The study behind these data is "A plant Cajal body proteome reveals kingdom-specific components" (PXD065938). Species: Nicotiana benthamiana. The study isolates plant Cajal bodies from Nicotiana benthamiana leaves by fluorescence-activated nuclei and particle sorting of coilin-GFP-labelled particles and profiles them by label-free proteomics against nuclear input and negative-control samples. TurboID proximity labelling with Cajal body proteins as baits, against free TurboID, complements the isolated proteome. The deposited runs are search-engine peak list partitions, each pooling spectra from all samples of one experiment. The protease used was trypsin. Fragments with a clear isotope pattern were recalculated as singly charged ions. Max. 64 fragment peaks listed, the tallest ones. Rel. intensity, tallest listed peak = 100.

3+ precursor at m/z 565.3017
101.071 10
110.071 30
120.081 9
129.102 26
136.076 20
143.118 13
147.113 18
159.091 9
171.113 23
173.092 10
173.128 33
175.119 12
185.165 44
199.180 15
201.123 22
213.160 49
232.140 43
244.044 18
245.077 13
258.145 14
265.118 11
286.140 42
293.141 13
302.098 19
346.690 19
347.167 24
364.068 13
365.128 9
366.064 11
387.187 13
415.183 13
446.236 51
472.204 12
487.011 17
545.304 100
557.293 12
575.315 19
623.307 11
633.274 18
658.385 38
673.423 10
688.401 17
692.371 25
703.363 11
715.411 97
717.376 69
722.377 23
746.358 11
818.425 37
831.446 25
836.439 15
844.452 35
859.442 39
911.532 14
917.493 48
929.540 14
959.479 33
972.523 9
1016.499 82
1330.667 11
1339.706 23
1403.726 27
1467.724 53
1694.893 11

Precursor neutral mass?
Take the m/z, subtract 1.00728, multiply what remains by 3, and you get 1692.883 Da.

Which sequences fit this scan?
{"LLHEATGHIVTVEM[Oxidation]K": "98%"}

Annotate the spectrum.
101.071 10 ?
110.071 30 imm(H)
120.081 9 ?
129.102 26 y1-H2O+
136.076 20 ?
143.118 13 ?
147.113 18 y1+
159.091 9 ?
171.113 23 ?
173.092 10 ?
173.128 33 ?
175.119 12 ?
185.165 44 ?
199.180 15 a2+
201.123 22 ?
213.160 49 ?
232.140 43 ?
244.044 18 ?
245.077 13 ?
258.145 14 ?
265.118 11 ?
286.140 42 ?
293.141 13 ?
302.098 19 ?
346.690 19 ?
347.167 24 ?
364.068 13 ?
365.128 9 ?
366.064 11 ?
387.187 13 ?
415.183 13 ?
446.236 51 ?
472.204 12 ?
487.011 17 ?
545.304 100 ?
557.293 12 ?
575.315 19 ?
623.307 11 y5+
633.274 18 ?
658.385 38 ?
673.423 10 ?
688.401 17 ?
692.371 25 ?
703.363 11 ?
715.411 97 ?
717.376 69 ?
722.377 23 b7+
746.358 11 ?
818.425 37 y7-NH3+
831.446 25 a8+
836.439 15 ?
844.452 35 ?
859.442 39 b8+
911.532 14 ?
917.493 48 ?
929.540 14 ?
959.479 33 ?
972.523 9 b9+
1016.499 82 ?
1330.667 11 y12+
1339.706 23 ?
1403.726 27 y13-CH4SO+
1467.724 53 y13+
1694.893 11 ?

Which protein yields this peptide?
Small nuclear ribonucleoprotein Sm D3 (LOC104215804, A0A1U7VCC2, Nicotiana sylvestris), residues 11 to 25; it is shared, with other genes numbering 2.